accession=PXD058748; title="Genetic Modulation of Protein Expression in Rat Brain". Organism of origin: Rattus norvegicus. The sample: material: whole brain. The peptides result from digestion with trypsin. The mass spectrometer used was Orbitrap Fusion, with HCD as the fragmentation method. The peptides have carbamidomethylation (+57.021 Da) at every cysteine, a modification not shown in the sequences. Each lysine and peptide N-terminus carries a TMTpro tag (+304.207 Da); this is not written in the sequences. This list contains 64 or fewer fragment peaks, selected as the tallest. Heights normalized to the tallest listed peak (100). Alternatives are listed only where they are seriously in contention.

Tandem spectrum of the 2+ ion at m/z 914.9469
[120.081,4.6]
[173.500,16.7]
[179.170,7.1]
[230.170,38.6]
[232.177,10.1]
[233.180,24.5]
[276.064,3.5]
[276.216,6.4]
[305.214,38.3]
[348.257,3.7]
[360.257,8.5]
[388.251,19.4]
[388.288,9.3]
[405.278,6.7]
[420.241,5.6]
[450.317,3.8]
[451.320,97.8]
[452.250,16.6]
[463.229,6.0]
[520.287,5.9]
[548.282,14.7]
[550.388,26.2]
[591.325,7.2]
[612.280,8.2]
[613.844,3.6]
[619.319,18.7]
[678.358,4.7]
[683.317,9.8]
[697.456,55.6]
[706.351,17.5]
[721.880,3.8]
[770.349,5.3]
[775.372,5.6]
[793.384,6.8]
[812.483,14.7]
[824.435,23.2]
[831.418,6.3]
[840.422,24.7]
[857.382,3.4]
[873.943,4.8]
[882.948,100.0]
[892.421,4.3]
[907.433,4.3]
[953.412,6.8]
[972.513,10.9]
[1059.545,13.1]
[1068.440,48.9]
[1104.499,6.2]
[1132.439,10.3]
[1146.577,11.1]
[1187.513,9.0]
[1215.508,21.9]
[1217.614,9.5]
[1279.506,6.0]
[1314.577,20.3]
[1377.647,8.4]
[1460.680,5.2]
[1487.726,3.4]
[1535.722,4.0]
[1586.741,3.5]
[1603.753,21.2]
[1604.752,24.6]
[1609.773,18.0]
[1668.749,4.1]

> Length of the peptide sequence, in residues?
The peptide is 10 residues long.

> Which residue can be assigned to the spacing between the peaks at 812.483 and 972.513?
Difference 160.030, in line with cysteine (C) with carbamidomethylation (residue mass 160.031).

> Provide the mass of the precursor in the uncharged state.
Computed: 1827.879 Da. Method: (m/z − 1.00728) × 2.

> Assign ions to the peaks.
- y1, 451.320
- y2, 550.388
- y3, 697.456
- y4, 812.483
- y5, 972.513
- y6, 1059.545
- y7, 1146.577
- y8, 1217.614
- y9, 1377.647
- b1, 452.250
- b2, 612.280
- b3, 683.317
- b4, 770.349
- b5, 857.382
- b7, 1132.439
- b8, 1279.506
- b2-CH4SO, 548.282
- b3-CH4SO, 619.319
- b4-CH4SO, 706.351
- b5-CH4SO, 793.384
- b6-CH4SO, 953.412
- b7-CH4SO, 1068.440
- b8-CH4SO, 1215.508
- b9-CH4SO, 1314.577
- precursor-CH4SO++, 882.948
- imm F, 120.081
- intact tag, 305.214

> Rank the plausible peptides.
M[Oxidation]CASSCDFVK
Assignment confidence: high
Alternatives: nothing close